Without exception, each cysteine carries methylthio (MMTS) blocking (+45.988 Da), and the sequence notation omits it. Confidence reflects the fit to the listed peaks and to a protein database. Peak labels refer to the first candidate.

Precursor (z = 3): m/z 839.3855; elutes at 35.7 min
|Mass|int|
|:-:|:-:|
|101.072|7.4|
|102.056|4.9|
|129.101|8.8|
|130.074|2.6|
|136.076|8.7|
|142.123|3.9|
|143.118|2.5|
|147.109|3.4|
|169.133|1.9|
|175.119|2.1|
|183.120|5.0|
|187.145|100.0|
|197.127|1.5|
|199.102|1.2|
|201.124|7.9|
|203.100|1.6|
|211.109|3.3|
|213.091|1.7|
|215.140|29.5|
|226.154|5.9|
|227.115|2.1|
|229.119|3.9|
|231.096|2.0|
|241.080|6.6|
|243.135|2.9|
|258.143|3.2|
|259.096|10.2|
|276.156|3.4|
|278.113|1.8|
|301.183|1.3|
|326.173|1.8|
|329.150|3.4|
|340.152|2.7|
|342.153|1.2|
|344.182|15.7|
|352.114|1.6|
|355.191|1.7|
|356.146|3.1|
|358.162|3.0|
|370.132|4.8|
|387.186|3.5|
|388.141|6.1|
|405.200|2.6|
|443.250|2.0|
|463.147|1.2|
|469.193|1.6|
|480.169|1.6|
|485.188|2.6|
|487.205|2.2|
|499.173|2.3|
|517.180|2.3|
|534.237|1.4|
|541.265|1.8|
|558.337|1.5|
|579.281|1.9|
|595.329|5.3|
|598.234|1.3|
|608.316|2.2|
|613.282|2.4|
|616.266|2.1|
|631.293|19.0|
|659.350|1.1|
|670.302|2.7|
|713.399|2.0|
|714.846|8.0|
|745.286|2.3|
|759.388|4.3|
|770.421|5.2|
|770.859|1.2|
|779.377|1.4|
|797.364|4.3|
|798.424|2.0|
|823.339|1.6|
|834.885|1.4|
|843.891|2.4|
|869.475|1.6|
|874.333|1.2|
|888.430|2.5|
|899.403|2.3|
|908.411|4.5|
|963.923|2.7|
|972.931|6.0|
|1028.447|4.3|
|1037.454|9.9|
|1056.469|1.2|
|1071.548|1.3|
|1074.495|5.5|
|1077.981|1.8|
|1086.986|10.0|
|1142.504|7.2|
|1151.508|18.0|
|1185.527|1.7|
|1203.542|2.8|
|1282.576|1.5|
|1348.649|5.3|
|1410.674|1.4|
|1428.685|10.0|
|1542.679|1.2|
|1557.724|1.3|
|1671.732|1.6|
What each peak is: y2 at 276.156; y3 at 405.200; y3++ at 203.100; y4 at 534.237; y5 at 631.293; y6 at 759.388; y7 at 888.430; y9 at 1074.495; y10 at 1203.542; y12 at 1428.685; y12++ at 714.846; y13 at 1557.724; y14++ at 843.891; y15++ at 908.411; y16++ at 972.931; y17++ at 1037.454; y18++ at 1086.986; y19++ at 1151.508; b2 at 215.140; b3 at 344.182; b4 at 443.250; b18++ at 1056.469; y1-H2O at 129.101; y2-H2O at 258.143; y3-H2O at 387.186; y5-H2O at 613.282; y12-H2O at 1410.674; y13-NH3++ at 770.859; y14-H2O++ at 834.885; y15-H2O++ at 899.403; y16-H2O++ at 963.923; y17-H2O++ at 1028.447; y18-H2O++ at 1077.981; y19-H2O++ at 1142.504; b2-H2O at 197.127; b3-H2O at 326.173; a2 at 187.145; internal EV-CO at 201.124; internal EV-H2O at 211.109; internal PK at 226.154; internal EV at 229.119; internal IE at 243.135; internal EVE-H2O at 340.152; internal EEP at 356.146; internal EVE at 358.162; internal EEEP at 485.188; internal EVEE at 487.205; internal EEEE at 517.180; internal PKEGE at 541.265; internal PKEGEE at 670.302; imm E at 102.056
Peptide call: TIEVEEEEEPKEGEEKPEEEK
Assignment confidence: 0.99
Runners-up: -
Monoisotopic mass: 2515.1337 Da
Explained intensity: 72%
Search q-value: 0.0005
Observed mass: 2515.135 Da

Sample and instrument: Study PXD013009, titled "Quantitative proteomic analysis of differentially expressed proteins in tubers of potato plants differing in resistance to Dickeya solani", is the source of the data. The analysed material came from Solanum tuberosum. The proteins had been digested by trypsin. For these measurements the instrument was Q Exactive.